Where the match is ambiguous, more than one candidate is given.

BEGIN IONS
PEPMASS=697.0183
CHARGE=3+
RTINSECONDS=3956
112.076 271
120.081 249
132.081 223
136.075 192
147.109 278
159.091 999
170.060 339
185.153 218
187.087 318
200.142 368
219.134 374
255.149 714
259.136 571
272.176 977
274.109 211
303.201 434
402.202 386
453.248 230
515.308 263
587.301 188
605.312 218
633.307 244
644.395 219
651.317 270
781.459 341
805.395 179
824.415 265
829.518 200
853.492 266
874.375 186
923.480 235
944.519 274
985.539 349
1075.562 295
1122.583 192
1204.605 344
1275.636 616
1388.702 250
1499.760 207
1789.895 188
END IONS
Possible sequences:
* WLSGEQLAEMYHELVK[+27.9949]K, probability 0.90
Share of listed intensity explained: 41%
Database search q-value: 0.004
Measured neutral mass: 2088.033 Da
Peak assignments:
immonium Y	136.08
immonium W	159.09
a2	272.18
y2	303.20
y5	644.40
y6	781.46
y7	944.52
y8	1075.56
y9	1204.61
y10	1275.64
y11	1388.70
y12-NH3	1499.76
y15	1789.90

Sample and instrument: Peptides were produced with trypsin as the protease.